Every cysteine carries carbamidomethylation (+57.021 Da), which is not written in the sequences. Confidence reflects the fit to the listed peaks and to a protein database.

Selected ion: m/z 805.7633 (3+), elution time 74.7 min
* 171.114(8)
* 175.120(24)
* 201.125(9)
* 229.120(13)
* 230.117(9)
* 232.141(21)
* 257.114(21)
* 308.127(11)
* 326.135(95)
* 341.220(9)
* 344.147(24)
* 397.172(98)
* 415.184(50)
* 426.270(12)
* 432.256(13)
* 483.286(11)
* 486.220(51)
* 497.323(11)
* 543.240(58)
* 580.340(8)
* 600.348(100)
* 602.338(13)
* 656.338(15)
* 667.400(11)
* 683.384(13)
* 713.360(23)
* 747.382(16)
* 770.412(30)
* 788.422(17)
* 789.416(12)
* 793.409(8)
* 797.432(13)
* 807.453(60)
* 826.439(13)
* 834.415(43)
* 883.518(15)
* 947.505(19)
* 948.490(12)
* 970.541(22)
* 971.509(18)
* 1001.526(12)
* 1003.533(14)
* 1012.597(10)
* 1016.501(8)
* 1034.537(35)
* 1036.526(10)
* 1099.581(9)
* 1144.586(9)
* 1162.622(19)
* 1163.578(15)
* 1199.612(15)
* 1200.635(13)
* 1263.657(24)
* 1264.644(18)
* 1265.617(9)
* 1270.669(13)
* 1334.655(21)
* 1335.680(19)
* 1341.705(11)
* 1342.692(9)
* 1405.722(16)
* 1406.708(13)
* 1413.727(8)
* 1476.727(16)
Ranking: {"(fo)-DLSAAGIGLLAAATQSLSM(ox)PASLGR": 0.90}
Formula: C102H175N29O36S
Precursor mass error: +8.5 ppm
Share of listed intensity explained: 65%
Bonds covered: 20 of 24
Protein: Matrin-3 (MATR3, P43243)
Protein's organism: Homo sapiens
Peak annotations:
  600.348 y6
  397.172 b4-18
  326.135 b3-18
  543.240 b6
  486.220 b5
  415.184 b4
  834.415 y8
  1034.537 y10
  175.120 y1
  1263.657 y12
  344.147 b3
  713.360 b8
  970.541 y10-64
  232.141 y2
  1334.655 y13
  257.114 b2
  947.505 y9
  1405.722 y14
  1476.727 y15
  747.382 y7
  656.338 b7
  229.120 a2
  683.384 y7-64
  432.256 y4
  826.439 b9
  230.117 internal TQ
  201.125 internal LS
  1144.586 y11-18
  341.220 internal GIGL
  171.114 internal GI

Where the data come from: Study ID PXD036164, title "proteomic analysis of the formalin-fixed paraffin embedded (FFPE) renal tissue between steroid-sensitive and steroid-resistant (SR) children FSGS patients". Sample organism: Homo sapiens. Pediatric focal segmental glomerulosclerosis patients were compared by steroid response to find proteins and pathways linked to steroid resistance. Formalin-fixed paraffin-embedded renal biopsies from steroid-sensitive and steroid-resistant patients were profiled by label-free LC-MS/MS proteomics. Sample conditions: material: kidney biopsy, formalin-fixed paraffin-embedded; clinical group: focal segmental glomerulosclerosis (children). Digested with trypsin. MS instrument: Q Exactive HF | fragmentation: HCD.